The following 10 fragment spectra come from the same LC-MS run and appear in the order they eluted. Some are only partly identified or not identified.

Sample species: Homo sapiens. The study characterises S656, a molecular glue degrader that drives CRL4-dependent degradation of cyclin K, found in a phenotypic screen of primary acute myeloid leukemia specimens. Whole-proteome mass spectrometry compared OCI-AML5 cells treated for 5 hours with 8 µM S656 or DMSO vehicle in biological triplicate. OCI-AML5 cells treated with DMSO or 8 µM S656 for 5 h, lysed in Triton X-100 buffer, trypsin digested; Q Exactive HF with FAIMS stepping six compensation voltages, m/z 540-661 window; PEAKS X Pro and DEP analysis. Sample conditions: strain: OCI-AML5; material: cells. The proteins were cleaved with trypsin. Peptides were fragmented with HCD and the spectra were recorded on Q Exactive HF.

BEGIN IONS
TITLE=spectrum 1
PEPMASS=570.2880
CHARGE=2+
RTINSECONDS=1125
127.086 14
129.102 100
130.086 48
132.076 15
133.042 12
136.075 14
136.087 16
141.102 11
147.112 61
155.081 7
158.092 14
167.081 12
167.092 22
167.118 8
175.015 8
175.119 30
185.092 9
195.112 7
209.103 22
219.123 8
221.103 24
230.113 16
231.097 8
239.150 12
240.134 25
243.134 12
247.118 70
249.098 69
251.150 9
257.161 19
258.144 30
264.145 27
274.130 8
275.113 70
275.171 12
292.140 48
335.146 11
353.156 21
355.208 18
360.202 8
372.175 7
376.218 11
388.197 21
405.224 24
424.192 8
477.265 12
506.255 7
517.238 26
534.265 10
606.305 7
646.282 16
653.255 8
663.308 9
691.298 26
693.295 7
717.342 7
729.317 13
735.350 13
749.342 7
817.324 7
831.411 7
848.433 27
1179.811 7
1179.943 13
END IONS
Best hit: [Delta:H(2)C(2)]-QHLEETTQK
Match confidence: 0.80
Observed mass: 1138.561 Da
Fragment ions: 147.11 -> y1, 275.17 -> y2, 376.22 -> y3, 477.27 -> y4, 606.31 -> y5, 735.35 -> y6, 848.43 -> y7, 155.08 -> b1, 292.14 -> b2, 405.22 -> b3, 534.27 -> b4, 663.31 -> b5, 129.10 -> y1-H2O, 130.09 -> y1-NH3, 257.16 -> y2-H2O, 258.14 -> y2-NH3, 717.34 -> y6-H2O, 831.41 -> y7-NH3, 274.13 -> b2-H2O, 275.11 -> b2-NH3, 388.20 -> b3-NH3, 517.24 -> b4-NH3, 646.28 -> b5-NH3, 127.09 -> a1, 264.15 -> a2, 230.11 -> internal-TQ, 231.10 -> internal-ET, 243.13 -> internal-LE, 251.15 -> internal-HL, 372.18 -> internal-LEE

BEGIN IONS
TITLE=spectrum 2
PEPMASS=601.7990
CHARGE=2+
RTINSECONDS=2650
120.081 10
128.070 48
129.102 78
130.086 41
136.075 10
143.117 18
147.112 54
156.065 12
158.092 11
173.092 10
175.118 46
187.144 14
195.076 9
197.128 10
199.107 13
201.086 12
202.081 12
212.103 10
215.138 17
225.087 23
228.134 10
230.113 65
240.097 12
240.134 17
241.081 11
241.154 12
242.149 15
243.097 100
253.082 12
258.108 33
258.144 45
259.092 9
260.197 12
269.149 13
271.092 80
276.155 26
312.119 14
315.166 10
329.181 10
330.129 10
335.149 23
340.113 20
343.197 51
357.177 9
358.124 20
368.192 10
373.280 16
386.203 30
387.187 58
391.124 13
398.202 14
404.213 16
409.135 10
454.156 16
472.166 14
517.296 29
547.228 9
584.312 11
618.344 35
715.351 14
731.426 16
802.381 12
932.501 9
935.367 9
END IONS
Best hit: [Delta:H(2)C(2)]-EDSNLTLQEK
Match confidence: 0.90
Mods: an acetaldehyde adduct on the N-terminus
Source protein: Ras GTPase-activating-like protein IQGAP1 (IQGAP1, P46940)
Position in protein: 1446-1455
Observed mass: 1201.583 Da
Fragment ions: 147.11 -> y1, 276.16 -> y2, 404.21 -> y3, 517.30 -> y4, 618.34 -> y5, 731.43 -> y6, 932.50 -> y8, 156.07 -> b1, 271.09 -> b2, 358.12 -> b3, 472.17 -> b4, 129.10 -> y1-H2O, 130.09 -> y1-NH3, 258.14 -> y2-H2O, 386.20 -> y3-H2O, 387.19 -> y3-NH3, 253.08 -> b2-H2O, 340.11 -> b3-H2O, 454.16 -> b4-H2O, 128.07 -> a1, 243.10 -> a2, 330.13 -> a3, 187.14 -> internal-LT-CO, 197.13 -> internal-LT-H2O, 202.08 -> internal-SN, 215.14 -> internal-LT, 228.13 -> internal-NL, 230.11 -> internal-QE-CO, 240.10 -> internal-QE-H2O, 242.15 -> internal-LQ, 258.11 -> internal-QE, 315.17 -> internal-SNL, 329.18 -> internal-NLT, 343.20 -> internal-TLQ

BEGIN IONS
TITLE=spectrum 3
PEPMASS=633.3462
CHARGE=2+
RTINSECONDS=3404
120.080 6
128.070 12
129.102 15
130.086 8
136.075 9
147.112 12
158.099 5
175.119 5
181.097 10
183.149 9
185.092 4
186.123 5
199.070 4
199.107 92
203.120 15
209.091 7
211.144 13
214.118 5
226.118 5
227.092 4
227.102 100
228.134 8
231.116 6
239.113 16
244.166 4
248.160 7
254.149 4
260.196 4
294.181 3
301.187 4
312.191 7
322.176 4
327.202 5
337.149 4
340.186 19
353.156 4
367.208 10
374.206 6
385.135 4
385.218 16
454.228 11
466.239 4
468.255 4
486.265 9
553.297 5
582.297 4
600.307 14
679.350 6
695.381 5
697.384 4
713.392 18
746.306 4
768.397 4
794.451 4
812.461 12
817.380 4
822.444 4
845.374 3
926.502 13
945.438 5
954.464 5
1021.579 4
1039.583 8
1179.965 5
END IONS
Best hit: [Delta:H(2)C(2)]-EALNVINTHTK
Match confidence: 0.90
Mods: an acetaldehyde adduct on the N-terminus
Source protein: Signal recognition particle subunit SRP72 (SRP72, O76094)
Position in protein: 63-73
Observed mass: 1264.678 Da
Fragment ions: 147.11 -> y1, 248.16 -> y2, 385.22 -> y3, 486.27 -> y4, 600.31 -> y5, 713.39 -> y6, 812.46 -> y7, 926.50 -> y8, 1039.58 -> y9, 227.10 -> b2, 340.19 -> b3, 454.23 -> b4, 553.30 -> b5, 129.10 -> y1-H2O, 130.09 -> y1-NH3, 367.21 -> y3-H2O, 468.26 -> y4-H2O, 582.30 -> y5-H2O, 695.38 -> y6-H2O, 794.45 -> y7-H2O, 1021.58 -> y9-H2O, 209.09 -> b2-H2O, 322.18 -> b3-H2O, 128.07 -> a1, 199.11 -> a2, 312.19 -> a3, 186.12 -> internal-NV-CO, 214.12 -> internal-NV, 228.13 -> internal-LN, 239.11 -> internal-TH, 327.20 -> internal-LNV, 353.16 -> internal-NTH, 466.24 -> internal-INTH

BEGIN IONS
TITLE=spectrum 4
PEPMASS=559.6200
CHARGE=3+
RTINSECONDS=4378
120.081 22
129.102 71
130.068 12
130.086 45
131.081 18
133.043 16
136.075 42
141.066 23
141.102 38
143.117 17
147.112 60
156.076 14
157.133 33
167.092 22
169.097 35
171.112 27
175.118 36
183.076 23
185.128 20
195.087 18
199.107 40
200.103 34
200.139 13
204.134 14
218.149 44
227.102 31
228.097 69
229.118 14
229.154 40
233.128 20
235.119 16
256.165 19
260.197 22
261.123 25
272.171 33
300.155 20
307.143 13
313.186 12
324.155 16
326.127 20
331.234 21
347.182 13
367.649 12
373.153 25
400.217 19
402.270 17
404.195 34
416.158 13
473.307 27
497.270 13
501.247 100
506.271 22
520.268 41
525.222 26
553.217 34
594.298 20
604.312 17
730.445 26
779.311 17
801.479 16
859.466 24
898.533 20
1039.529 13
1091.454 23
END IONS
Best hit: [Delta:H(2)C(2)]-SNMGHPEPASGLAALAK
Match confidence: 0.90
Mods: an acetaldehyde adduct on the N-terminus
Source protein: Fatty acid synthase (FASN, P49327)
Position in protein: 327-343
Observed mass: 1675.838 Da
Fragment ions: 147.11 -> y1, 218.15 -> y2, 331.23 -> y3, 402.27 -> y4, 473.31 -> y5, 730.45 -> y8, 801.48 -> y9, 898.53 -> y10, 228.10 -> b2, 416.16 -> b4, 553.22 -> b5, 779.31 -> b7, 1091.45 -> b11, 129.10 -> y1-H2O, 130.09 -> y1-NH3, 200.14 -> y2-H2O, 200.10 -> a2, 525.22 -> a5, 256.17 -> internal-LAA, 313.19 -> internal-GLAA, 324.16 -> internal-PEP, 326.13 -> internal-MGH, 497.27 -> internal-PASGLA

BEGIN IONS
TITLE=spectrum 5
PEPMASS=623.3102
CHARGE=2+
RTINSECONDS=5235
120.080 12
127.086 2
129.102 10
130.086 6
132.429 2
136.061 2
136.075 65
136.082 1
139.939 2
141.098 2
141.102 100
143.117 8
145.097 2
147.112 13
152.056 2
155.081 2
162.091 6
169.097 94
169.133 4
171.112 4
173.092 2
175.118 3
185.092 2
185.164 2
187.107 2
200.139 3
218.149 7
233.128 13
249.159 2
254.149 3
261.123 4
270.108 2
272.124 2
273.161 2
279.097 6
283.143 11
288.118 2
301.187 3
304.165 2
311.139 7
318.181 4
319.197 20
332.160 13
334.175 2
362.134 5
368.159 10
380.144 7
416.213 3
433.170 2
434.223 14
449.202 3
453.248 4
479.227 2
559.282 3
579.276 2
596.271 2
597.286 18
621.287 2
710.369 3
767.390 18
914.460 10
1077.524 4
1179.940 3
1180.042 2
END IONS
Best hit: [Delta:H(2)C(2)]-AAYFGIYDTAK
Match confidence: 0.90
Mods: an acetaldehyde adduct on the N-terminus
Source protein: ADP/ATP translocase 2 (SLC25A5, P05141)
Position in protein: 189-199
Observed mass: 1244.606 Da
Fragment ions: 147.11 -> y1, 218.15 -> y2, 319.20 -> y3, 434.22 -> y4, 597.29 -> y5, 710.37 -> y6, 767.39 -> y7, 914.46 -> y8, 1077.52 -> y9, 169.10 -> b2, 332.16 -> b3, 479.23 -> b4, 129.10 -> y1-H2O, 130.09 -> y1-NH3, 200.14 -> y2-H2O, 301.19 -> y3-H2O, 416.21 -> y4-H2O, 579.28 -> y5-H2O, 141.10 -> a2, 304.17 -> a3, 143.12 -> internal-GI-CO, 145.10 -> internal-TA-CO, 155.08 -> internal-TA-H2O, 171.11 -> internal-GI, 173.09 -> internal-TA, 270.11 -> internal-DTA-H2O, 279.10 -> internal-YD, 283.14 -> internal-YF-CO, 288.12 -> internal-DTA, 311.14 -> internal-YF, 318.18 -> internal-FGI, 334.18 -> internal-GIY, 362.13 -> internal-YDT-H2O, 368.16 -> internal-YFG, 380.14 -> internal-YDT, 449.20 -> internal-GIYD, 120.08 -> Imm-F, 136.08 -> Imm-Y

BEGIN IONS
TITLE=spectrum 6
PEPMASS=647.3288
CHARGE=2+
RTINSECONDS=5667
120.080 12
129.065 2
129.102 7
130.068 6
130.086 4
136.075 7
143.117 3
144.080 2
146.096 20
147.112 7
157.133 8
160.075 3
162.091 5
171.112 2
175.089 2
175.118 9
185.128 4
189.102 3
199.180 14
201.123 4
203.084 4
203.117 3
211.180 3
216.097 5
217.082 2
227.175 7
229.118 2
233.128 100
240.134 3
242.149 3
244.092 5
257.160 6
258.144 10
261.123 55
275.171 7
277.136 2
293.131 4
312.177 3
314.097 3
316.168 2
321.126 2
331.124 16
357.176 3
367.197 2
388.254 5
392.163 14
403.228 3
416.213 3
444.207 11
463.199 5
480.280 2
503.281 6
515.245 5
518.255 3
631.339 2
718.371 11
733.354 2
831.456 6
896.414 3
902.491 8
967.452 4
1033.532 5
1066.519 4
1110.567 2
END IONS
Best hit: [Delta:H(2)C(2)]-SFMALSQDIQK
Match confidence: 0.85
Mods: an acetaldehyde adduct on the N-terminus
Source protein: Caprin-1 (CAPRIN1, Q14444)
Position in protein: 115-125
Observed mass: 1292.643 Da
Fragment ions: 147.11 -> y1, 275.17 -> y2, 388.25 -> y3, 503.28 -> y4, 631.34 -> y5, 718.37 -> y6, 831.46 -> y7, 902.49 -> y8, 1033.53 -> y9, 261.12 -> b2, 392.16 -> b3, 463.20 -> b4, 129.10 -> y1-H2O, 130.09 -> y1-NH3, 257.16 -> y2-H2O, 258.14 -> y2-NH3, 233.13 -> a2, 157.13 -> internal-AL-CO, 175.09 -> internal-MA-CO, 185.13 -> internal-AL, 201.12 -> internal-LS, 203.08 -> internal-MA, 216.10 -> internal-SQ, 229.12 -> internal-DI, 242.15 -> internal-IQ, 244.09 -> internal-QD, 316.17 -> internal-MAL, 331.12 -> internal-SQD, 357.18 -> internal-QDI, 444.21 -> internal-LSQD, 120.08 -> Imm-F

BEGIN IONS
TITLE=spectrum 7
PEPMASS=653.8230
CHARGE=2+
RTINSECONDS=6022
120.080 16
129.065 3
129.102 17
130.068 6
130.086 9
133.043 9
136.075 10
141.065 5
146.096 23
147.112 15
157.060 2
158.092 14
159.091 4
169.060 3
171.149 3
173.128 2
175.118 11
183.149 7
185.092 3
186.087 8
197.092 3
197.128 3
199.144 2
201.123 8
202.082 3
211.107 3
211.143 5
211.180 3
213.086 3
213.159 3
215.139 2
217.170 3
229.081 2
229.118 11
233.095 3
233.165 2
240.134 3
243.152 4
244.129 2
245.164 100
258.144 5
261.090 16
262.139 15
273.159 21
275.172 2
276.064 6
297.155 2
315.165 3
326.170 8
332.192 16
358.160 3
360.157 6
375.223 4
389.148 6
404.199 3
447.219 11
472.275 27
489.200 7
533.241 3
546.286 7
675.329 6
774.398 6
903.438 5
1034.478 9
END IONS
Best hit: [Delta:H(2)C(2)]-FVMEVEVDGQK
Match confidence: 0.85
Mods: an acetaldehyde adduct on the N-terminus
Observed mass: 1305.631 Da
Fragment ions: 147.11 -> y1, 275.17 -> y2, 332.19 -> y3, 447.22 -> y4, 546.29 -> y5, 675.33 -> y6, 774.40 -> y7, 903.44 -> y8, 1034.48 -> y9, 273.16 -> b2, 404.20 -> b3, 533.24 -> b4, 129.10 -> y1-H2O, 130.09 -> y1-NH3, 258.14 -> y2-NH3, 315.17 -> y3-NH3, 146.10 -> a1, 245.16 -> a2, 158.09 -> internal-GQ-CO, 186.09 -> internal-GQ, 201.12 -> internal-EV-CO, 211.11 -> internal-EV-H2O, 229.12 -> internal-EV, 233.10 -> internal-ME-CO, 261.09 -> internal-ME, 358.16 -> internal-EVE, 360.16 -> internal-VME, 489.20 -> internal-MEVE, 120.08 -> Imm-F

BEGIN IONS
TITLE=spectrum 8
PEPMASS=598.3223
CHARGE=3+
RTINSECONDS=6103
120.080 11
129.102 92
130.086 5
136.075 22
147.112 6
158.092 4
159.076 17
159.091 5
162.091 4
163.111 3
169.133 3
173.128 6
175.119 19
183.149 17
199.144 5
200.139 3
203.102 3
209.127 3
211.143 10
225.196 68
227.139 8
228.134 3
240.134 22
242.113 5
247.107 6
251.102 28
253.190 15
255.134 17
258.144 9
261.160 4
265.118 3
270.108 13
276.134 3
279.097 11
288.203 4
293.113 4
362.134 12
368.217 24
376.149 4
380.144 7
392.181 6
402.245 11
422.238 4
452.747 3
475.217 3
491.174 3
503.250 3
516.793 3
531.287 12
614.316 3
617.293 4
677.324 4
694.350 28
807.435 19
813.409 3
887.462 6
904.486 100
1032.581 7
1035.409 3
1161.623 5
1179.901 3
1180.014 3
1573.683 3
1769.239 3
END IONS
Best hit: [Delta:H(2)C(2)]-LLDYTEKPLYENLR
Match confidence: 0.90
Mods: an acetaldehyde adduct on the N-terminus
Source protein: Serine/threonine-protein kinase VRK1 (VRK1, Q99986)
Position in protein: 308-321
Observed mass: 1791.945 Da
Fragment ions: 175.12 -> y1, 288.20 -> y2, 402.25 -> y3, 694.35 -> y5, 807.44 -> y6, 904.49 -> y7, 452.75 -> y7²⁺, 1032.58 -> y8, 516.79 -> y8²⁺, 1161.62 -> y9, 253.19 -> b2, 368.22 -> b3, 158.09 -> y1-NH3, 677.32 -> y5-NH3, 887.46 -> y7-NH3, 614.32 -> b5-H2O, 225.20 -> a2, 183.15 -> internal-PL-CO, 200.14 -> internal-NL-CO, 211.14 -> internal-PL, 228.13 -> internal-NL, 240.13 -> internal-EK-H2O, 247.11 -> internal-YT-H2O, 251.10 -> internal-DY-CO, 258.14 -> internal-EK, 265.12 -> internal-YT, 279.10 -> internal-DY, 293.11 -> internal-YE, 362.13 -> internal-DYT-H2O, 380.14 -> internal-DYT, 392.18 -> internal-LDY, 503.25 -> internal-PLYE, 617.29 -> internal-PLYEN, 136.08 -> Imm-Y

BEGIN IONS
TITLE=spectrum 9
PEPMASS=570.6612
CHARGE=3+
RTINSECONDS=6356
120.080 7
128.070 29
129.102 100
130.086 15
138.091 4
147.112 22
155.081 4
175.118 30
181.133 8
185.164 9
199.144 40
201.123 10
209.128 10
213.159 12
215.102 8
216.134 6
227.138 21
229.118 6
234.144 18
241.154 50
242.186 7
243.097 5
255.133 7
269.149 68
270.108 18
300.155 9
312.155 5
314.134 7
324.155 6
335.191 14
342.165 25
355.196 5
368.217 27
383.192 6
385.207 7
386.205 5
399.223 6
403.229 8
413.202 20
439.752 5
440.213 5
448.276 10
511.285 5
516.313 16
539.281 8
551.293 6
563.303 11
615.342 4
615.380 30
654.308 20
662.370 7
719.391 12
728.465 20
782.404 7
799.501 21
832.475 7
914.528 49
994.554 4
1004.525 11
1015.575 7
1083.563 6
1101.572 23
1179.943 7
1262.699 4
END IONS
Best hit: [Delta:H(2)C(2)]-IEVIKPGDLGVDLTSK
Match confidence: 0.90
Mods: an acetaldehyde adduct on the N-terminus
Source protein: Electron transfer flavoprotein subunit beta (ETFB, P38117)
Position in protein: 206-221
Observed mass: 1708.962 Da
Fragment ions: 147.11 -> y1, 234.14 -> y2, 335.19 -> y3, 448.28 -> y4, 563.30 -> y5, 662.37 -> y6, 719.39 -> y7, 832.48 -> y8, 1004.53 -> y10, 1101.57 -> y11, 551.29 -> y11²⁺, 615.34 -> y12²⁺, 269.15 -> b2, 368.22 -> b3, 439.75 -> b8²⁺, 1262.70 -> b12, 129.10 -> y1-H2O, 130.09 -> y1-NH3, 216.13 -> y2-H2O, 1083.56 -> y11-H2O, 241.15 -> a2, 270.11 -> internal-PGD, 383.19 -> internal-PGDL, 385.21 -> internal-DLGV, 440.21 -> internal-PGDLG, 539.28 -> internal-PGDLGV

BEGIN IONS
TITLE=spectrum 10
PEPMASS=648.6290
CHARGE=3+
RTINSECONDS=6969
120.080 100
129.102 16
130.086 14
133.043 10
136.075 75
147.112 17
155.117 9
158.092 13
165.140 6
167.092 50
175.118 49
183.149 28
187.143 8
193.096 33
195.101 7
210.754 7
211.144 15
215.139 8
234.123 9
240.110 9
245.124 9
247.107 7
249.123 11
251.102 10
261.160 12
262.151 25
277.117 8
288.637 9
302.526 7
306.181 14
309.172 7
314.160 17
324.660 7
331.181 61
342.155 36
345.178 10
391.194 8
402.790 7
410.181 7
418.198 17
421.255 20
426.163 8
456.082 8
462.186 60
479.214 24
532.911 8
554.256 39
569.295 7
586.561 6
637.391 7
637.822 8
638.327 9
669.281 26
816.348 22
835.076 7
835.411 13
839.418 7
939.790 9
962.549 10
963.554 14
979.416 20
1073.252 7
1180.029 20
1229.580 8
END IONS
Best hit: [Carbamidomethyl]-HFHPLFEYFDYESR
Match confidence: 0.40
Also possible: H[Carbamidomethyl]FHPLFEYFDYESR (prob. 0.30)
Localization is not certain.
Observed mass: 1942.865 Da
Fragment ions (first sequence): 175.12 -> y1, 262.15 -> y2, 391.19 -> y3, 554.26 -> y4, 669.28 -> y5, 816.35 -> y6, 979.42 -> y7, 342.16 -> b2, 479.21 -> b3, 240.11 -> b3²⁺, 288.64 -> b4²⁺, 345.18 -> b5²⁺, 158.09 -> y1-NH3, 245.12 -> y2-NH3, 167.09 -> a1, 314.16 -> a2, 183.15 -> internal-PL-CO, 211.14 -> internal-PL, 249.12 -> internal-FE-CO, 261.16 -> internal-LF, 277.12 -> internal-FE, 426.16 -> internal-YFD, 120.08 -> Imm-F, 136.08 -> Imm-Y